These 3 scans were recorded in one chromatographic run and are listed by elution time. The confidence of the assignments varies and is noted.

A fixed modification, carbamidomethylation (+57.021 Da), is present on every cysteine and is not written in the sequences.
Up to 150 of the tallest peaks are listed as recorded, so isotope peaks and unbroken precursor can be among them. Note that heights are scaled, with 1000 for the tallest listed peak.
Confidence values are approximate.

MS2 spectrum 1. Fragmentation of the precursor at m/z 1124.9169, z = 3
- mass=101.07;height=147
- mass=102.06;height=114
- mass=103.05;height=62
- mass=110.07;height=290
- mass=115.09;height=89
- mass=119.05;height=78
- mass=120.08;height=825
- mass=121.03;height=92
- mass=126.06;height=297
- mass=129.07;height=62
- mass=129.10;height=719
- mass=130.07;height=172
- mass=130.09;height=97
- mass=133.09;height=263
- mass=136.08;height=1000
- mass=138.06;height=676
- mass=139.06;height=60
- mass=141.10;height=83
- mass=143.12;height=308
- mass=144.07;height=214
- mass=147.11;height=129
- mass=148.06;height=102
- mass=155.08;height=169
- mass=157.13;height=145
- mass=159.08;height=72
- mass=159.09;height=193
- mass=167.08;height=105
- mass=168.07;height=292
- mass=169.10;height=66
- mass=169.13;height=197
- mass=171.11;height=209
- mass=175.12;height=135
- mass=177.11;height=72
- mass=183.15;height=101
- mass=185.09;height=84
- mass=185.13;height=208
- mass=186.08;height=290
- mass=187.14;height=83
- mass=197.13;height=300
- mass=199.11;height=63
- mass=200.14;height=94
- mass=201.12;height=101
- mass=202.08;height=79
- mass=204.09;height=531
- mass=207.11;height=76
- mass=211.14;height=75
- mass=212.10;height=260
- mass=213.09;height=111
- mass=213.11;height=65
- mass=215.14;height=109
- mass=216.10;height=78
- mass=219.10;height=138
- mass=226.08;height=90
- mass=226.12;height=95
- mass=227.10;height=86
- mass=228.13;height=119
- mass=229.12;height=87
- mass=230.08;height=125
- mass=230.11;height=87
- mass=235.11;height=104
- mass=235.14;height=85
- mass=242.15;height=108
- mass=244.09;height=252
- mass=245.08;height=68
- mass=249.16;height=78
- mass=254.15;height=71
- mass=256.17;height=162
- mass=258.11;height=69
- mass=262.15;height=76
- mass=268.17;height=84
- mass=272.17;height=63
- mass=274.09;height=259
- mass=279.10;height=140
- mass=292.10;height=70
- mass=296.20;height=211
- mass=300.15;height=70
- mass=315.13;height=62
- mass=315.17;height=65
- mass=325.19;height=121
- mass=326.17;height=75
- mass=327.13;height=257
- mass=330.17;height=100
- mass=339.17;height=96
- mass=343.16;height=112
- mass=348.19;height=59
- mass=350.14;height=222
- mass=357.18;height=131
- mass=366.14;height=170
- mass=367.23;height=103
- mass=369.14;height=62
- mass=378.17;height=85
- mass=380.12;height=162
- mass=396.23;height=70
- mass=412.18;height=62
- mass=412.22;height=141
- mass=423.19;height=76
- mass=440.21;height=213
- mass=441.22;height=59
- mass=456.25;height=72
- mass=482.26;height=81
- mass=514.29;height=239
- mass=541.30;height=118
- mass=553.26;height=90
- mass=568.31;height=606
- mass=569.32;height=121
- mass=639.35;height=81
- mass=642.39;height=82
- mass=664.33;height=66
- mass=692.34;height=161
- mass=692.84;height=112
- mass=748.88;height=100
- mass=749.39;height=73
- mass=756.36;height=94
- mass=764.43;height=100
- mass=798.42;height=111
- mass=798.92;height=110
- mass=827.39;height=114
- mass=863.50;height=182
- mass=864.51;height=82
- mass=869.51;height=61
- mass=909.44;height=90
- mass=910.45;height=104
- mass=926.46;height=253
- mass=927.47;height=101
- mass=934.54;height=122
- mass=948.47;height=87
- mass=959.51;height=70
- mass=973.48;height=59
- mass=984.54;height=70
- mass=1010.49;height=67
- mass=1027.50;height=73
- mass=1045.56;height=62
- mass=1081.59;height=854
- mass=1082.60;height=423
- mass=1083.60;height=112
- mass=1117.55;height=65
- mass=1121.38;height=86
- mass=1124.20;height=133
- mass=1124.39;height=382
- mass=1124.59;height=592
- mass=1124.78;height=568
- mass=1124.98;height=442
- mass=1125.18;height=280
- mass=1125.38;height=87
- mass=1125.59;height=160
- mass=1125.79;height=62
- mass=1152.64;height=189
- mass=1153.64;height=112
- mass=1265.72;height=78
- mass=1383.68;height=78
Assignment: AIAANEADAVTLDAGLVYDAYLAPN[Deamidated]NLKPVVAE
ID confidence: tentative, 50%
Other possibilities: AIAANEADAVTLDAGLVYDAYLAPNN[Deamidated]LKPVVAE, tentative, 40%
Precursor neutral mass: 3371.729 Da
Peaks accounted for for the leading candidate: 102.06 -> immonium E, 136.08 -> immonium Y, 148.06 -> y1, 157.13 -> a2, 185.13 -> b2, 219.10 -> y2, 242.15 -> int. AGL, 244.09 -> int. DAG, 256.17 -> b3, 258.11 -> int. ADA, 296.20 -> int. PVV, 300.15 -> y3-H2O, 315.13 -> int. ANE, 327.13 -> int. PN[Deamidated]N, 330.17 -> int. TLD, 343.16 -> int. N[Deamidated]NL, 348.19 -> int. AYL, 350.14 -> int. YDA, 357.18 -> int. ADAV, 367.23 -> int. PVVA, 378.17 -> int. VYD, 440.21 -> int. PN[Deamidated]NL, 441.22 -> int. PN[Deamidated]NL 13C, 514.29 -> y5, 541.30 -> y10²⁺, 553.26 -> b6-NH3, 568.31 -> y11-NH3²⁺, 642.39 -> y6, 756.36 -> b8, 827.39 -> b9, 869.51 -> y8, 909.44 -> b10-NH3, 910.45 -> b10-NH3 13C, 926.46 -> b10, 927.47 -> b10 13C, 984.54 -> y9, 1010.49 -> b11-NH3, 1027.50 -> b11, 1081.59 -> y10, 1082.60 -> y10 13C, 1083.60 -> y10 13C2, 1152.64 -> y11, 1153.64 -> y11 13C, 1265.72 -> y12, 1383.68 -> b15

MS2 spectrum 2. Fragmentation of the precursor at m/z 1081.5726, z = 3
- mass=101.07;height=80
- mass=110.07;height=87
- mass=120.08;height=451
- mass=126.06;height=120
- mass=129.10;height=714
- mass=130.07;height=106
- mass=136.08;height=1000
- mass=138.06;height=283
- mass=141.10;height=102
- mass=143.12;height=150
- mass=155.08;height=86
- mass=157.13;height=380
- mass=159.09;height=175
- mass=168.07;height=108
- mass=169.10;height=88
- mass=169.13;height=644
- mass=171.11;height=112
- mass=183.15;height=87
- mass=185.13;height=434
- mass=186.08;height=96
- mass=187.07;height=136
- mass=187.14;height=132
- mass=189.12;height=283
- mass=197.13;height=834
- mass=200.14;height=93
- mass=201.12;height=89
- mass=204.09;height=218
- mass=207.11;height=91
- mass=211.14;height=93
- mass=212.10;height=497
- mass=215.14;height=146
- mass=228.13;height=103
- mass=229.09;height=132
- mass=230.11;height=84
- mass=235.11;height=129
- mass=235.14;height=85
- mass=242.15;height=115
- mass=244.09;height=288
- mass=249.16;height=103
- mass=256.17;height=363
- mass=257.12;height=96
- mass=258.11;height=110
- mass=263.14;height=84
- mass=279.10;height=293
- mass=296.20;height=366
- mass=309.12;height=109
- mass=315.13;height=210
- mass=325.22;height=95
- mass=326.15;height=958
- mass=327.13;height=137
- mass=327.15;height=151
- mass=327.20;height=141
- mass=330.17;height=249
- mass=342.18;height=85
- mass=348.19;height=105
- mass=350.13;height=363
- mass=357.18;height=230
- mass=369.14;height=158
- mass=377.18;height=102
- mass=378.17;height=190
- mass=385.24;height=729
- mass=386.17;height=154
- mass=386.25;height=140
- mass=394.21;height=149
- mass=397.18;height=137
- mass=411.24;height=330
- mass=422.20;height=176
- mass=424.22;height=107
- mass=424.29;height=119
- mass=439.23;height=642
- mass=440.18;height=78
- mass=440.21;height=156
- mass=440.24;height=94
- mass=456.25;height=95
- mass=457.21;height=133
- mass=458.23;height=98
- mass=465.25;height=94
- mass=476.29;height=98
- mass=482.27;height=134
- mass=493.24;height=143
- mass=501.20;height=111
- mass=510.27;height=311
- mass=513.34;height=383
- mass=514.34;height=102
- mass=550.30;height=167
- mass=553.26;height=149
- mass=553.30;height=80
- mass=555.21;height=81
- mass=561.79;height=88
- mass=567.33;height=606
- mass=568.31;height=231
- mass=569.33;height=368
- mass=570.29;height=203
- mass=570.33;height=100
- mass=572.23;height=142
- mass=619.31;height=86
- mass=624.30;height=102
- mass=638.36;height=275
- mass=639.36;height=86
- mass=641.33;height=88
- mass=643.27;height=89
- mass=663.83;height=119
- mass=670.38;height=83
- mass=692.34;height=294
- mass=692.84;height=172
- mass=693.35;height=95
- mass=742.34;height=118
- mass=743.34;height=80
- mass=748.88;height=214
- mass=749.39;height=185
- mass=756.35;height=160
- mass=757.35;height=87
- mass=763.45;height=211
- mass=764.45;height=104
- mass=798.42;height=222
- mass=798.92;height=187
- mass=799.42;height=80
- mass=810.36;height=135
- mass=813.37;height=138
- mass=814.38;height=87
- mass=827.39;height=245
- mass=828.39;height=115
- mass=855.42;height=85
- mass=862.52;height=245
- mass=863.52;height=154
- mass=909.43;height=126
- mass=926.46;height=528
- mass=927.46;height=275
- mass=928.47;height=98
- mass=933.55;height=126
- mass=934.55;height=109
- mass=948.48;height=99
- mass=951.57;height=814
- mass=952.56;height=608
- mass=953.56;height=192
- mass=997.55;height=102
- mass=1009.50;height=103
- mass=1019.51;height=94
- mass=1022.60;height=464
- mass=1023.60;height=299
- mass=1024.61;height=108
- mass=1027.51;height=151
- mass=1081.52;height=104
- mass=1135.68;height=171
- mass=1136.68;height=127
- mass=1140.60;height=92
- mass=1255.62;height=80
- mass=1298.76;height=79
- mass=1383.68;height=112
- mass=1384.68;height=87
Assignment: AIAANEADAVTLDAGLVYDAYLAPNNLKPVVA
ID confidence: fairly confident, 90%
Elemental formula: C146H232N36O47
Precursor neutral mass: 3241.696 Da
Order taken from the database: A1-I2, N5-E6, A14-G15, L16-A20, P24-L27, P29-V30, V31-A32
Peaks accounted for: 136.08 -> immonium Y, 157.13 -> a2, 171.11 -> y2-H2O, 185.13 -> b2, 189.12 -> y2, 242.15 -> int. AGL, 244.09 -> int. DAG, 256.17 -> b3, 257.12 -> int. AAN, 258.11 -> int. ADA, 296.20 -> int. PVV, 315.13 -> int. ANE, 325.22 -> int. KPV, 326.15 -> int. PNN, 327.15 -> int. PNN 13C, 327.20 -> b4, 330.17 -> int. TLD, 342.18 -> int. NNL, 348.19 -> int. AYL, 350.13 -> int. YDA, 357.18 -> int. ADAV, 378.17 -> int. VYD, 385.24 -> y4, 386.17 -> int. AANE, 386.25 -> y4 13C, 397.18 -> int. APNN, 424.22 -> b5-NH3, 424.29 -> int. KPVV, 439.23 -> int. PNNL, 440.24 -> int. PNNL 13C, 476.29 -> y9²⁺, 513.34 -> y5, 514.34 -> y5 13C, 553.26 -> b6-NH3, 567.33 -> int. PNNLK, 570.29 -> b6, 624.30 -> b7-NH3, 641.33 -> b7, 756.35 -> b8, 757.35 -> b8 13C, 810.36 -> b9-NH3, 827.39 -> b9, 828.39 -> b9 13C, 909.43 -> b10-NH3, 926.46 -> b10, 927.46 -> b10 13C, 928.47 -> b10 13C2, 951.57 -> y9, 952.56 -> y9 13C, 953.56 -> y9 13C2, 1009.50 -> b11-H2O, 1022.60 -> y10, 1023.60 -> y10 13C, 1024.61 -> y10 13C2, 1027.51 -> b11, 1135.68 -> y11, 1136.68 -> y11 13C, 1140.60 -> b12, 1255.62 -> b13, 1298.76 -> y12, 1383.68 -> b15, 1384.68 -> b15 13C

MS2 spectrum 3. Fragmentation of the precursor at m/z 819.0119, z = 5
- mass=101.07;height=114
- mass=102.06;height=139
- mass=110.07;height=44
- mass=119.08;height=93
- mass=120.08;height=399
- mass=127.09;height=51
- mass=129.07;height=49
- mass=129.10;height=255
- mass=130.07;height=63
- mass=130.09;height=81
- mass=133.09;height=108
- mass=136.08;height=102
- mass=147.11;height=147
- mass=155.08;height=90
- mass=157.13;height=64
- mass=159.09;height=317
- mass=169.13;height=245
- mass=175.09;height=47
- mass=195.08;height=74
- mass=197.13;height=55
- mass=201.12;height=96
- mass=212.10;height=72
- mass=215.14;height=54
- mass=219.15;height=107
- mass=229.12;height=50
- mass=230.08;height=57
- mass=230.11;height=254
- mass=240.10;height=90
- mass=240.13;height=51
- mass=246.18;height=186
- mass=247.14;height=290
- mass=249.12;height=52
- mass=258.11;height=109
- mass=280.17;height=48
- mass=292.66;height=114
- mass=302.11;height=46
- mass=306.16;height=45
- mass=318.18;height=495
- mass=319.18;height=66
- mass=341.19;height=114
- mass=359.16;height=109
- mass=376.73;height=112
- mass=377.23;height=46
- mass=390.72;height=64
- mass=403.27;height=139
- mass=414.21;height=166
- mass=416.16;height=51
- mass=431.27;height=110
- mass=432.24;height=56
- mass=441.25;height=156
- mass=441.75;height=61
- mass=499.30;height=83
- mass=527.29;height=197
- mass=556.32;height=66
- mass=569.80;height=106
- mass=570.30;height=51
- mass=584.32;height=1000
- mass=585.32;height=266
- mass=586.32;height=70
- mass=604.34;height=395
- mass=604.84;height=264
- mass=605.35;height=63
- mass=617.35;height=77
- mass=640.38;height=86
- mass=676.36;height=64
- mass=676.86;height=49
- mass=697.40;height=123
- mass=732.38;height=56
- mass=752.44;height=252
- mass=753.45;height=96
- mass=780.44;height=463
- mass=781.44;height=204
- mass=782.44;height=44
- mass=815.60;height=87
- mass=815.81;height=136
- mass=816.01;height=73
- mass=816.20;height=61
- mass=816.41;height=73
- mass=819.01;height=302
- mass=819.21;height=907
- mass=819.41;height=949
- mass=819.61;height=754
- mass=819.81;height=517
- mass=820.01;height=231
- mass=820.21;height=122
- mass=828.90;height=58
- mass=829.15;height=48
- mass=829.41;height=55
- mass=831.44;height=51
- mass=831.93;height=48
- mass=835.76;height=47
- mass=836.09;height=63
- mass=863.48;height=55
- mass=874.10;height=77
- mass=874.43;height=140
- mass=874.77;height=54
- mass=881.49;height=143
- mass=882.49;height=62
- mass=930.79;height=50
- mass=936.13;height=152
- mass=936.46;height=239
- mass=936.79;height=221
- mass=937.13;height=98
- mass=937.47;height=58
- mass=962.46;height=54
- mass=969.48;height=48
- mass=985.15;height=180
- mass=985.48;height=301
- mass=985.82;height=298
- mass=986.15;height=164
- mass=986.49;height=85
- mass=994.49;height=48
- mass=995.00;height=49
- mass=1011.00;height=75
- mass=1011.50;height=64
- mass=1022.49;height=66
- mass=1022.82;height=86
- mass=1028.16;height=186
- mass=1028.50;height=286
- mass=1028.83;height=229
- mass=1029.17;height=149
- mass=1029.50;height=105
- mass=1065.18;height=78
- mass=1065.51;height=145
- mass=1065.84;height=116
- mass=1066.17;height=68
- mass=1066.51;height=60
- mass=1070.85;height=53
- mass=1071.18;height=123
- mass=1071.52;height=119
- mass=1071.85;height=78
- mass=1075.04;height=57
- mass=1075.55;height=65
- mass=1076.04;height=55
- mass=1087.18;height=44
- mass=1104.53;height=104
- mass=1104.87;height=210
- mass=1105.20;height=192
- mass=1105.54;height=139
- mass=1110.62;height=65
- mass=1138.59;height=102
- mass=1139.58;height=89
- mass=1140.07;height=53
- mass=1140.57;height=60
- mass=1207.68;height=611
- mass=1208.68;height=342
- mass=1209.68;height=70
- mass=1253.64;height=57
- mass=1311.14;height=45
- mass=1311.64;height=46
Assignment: REQLGPVTQEFWDNLEKETEGLRQEMSKDLEEVK
ID confidence: confident, 99%
Elemental formula: C176H280N48O62S
Precursor neutral mass: 4090.023 Da
Order taken from the database: R1-Q3, N14-E16, E18-E20, G21-K28, L30-E32
Peaks accounted for: 101.07 -> immonium Q, 102.06 -> immonium E, 120.08 -> immonium F, 127.09 -> int. GP-CO, 129.10 -> y1-H2O, 130.09 -> y1-NH3, 147.11 -> y1, 155.08 -> int. GP, 159.09 -> immonium W, 169.13 -> int. PV-CO, 197.13 -> int. PV, 201.12 -> int. VT, 212.10 -> int. TQ-H2O, 229.12 -> int. DL, 230.08 -> int. DN, 230.11 -> int. TQ, 240.10 -> int. EQ-H2O, 246.18 -> y2, 258.11 -> int. EQ, 292.66 -> b5²⁺, 302.11 -> int. WD, 341.19 -> b6²⁺, 359.16 -> int. TQE, 390.72 -> b7²⁺, 414.21 -> b3, 416.16 -> int. WDN, 432.24 -> b8-H2O²⁺, 441.25 -> b8²⁺, 441.75 -> b8²⁺ 13C, 499.30 -> a4, 527.29 -> b4, 556.32 -> a5, 569.80 -> b10²⁺, 570.30 -> b10²⁺ 13C, 584.32 -> b5, 585.32 -> b5 13C, 586.32 -> b5 13C2, 617.35 -> y5, 732.38 -> y6, 752.44 -> a7, 753.45 -> a7 13C, 780.44 -> b7, 781.44 -> b7 13C, 782.44 -> b7 13C2, 815.60 -> parent-NH3⁵⁺, 815.81 -> parent-NH3⁵⁺ 13C, 816.01 -> parent-NH3⁵⁺ 13C2, 816.20 -> parent-NH3⁵⁺ 13C3, 819.01 -> parent⁵⁺, 819.21 -> parent⁵⁺ 13C, 819.41 -> parent⁵⁺ 13C2, 819.61 -> parent⁵⁺ 13C3, 831.44 -> y14²⁺, 831.93 -> y14²⁺ 13C, 835.76 -> y21³⁺, 836.09 -> y21³⁺ 13C, 874.10 -> y22³⁺, 874.43 -> y22³⁺ 13C, 874.77 -> y22³⁺ 13C2, 881.49 -> b8, 882.49 -> b8 13C, 936.13 -> y23³⁺, 936.46 -> y23³⁺ 13C, 936.79 -> y23³⁺ 13C2, 937.13 -> y23³⁺ 13C3, 985.15 -> y24³⁺, 985.48 -> y24³⁺ 13C, 985.82 -> y24³⁺ 13C2, 986.15 -> y24³⁺ 13C3, 1011.00 -> y17²⁺, 1011.50 -> y17²⁺ 13C, 1028.16 -> y25³⁺, 1028.50 -> y25³⁺ 13C, 1028.83 -> y25³⁺ 13C2, 1029.17 -> y25³⁺ 13C3, 1070.85 -> y26³⁺, 1071.18 -> y26³⁺ 13C, 1071.52 -> y26³⁺ 13C2, 1071.85 -> y26³⁺ 13C3, 1075.04 -> y18²⁺, 1075.55 -> y18²⁺ 13C, 1076.04 -> y18²⁺ 13C2, 1104.53 -> y27³⁺, 1104.87 -> y27³⁺ 13C, 1105.20 -> y27³⁺ 13C2, 1105.54 -> y27³⁺ 13C3, 1138.59 -> b10

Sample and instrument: Sample: Homo sapiens. The study characterizes chondroitin sulfate linkage and heavy-chain cross-linkage region glycopeptides of the inter-alpha-trypsin inhibitor complex (bikunin) from human plasma, urine and cerebrospinal fluid. Tryptic glycopeptides were enriched by strong anion exchange with stepwise NaCl elution, partially depolymerized with chondroitinase ABC, and analyzed by LC-MS/MS under varying HCD conditions, including sodium adduct analysis and beta elimination. Trypsin digestion, strong anion exchange enrichment with 0.4/0.8/1.6 M NaCl elution, chondroitinase ABC partial depolymerization; LC-MS/MS with HCD on Q Exactive (some on Orbitrap Fusion); variable collision energy and sodium adducts. The sample: material: plasma; extract: strong anion exchange eluate, 0.8 M NaCl, chondroitinase ABC; method: Q Exactive, HCD. How were the ions fragmented? By HCD.